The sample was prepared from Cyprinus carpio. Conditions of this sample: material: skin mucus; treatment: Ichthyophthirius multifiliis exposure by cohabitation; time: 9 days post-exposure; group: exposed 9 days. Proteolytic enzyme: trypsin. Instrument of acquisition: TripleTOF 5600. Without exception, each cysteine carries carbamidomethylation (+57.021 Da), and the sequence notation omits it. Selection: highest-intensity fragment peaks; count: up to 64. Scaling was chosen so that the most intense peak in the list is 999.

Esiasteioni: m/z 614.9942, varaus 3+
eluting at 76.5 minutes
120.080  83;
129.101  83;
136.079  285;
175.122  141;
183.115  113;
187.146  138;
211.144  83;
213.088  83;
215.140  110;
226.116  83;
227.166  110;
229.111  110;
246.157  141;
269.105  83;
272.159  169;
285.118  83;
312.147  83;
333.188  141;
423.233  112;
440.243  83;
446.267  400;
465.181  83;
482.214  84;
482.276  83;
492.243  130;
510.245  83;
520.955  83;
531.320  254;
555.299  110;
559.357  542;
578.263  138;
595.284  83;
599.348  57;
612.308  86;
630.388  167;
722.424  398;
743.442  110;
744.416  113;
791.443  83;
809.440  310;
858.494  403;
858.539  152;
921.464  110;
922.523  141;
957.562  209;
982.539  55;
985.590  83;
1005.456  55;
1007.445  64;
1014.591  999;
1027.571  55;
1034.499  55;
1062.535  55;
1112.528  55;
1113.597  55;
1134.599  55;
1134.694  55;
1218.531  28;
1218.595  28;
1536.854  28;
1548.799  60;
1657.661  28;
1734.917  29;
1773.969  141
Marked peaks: 175.12 y1; 246.16 y2; 272.16 int. ISA; 333.19 y3; 446.27 y4; 559.36 y5; 595.28 b7-NH3; 612.31 b7; 722.42 y6; 791.44 y7-H2O; 809.44 y7; 922.52 y8; 1134.60 y10
Rank 1: AANNGALPPDLSYIISAR [99%]
Mods: none
Elemental formula: C81H131N23O26
Share of listed intensity explained: 31%
Residues the ladder does not order: A1-L7, P9-D10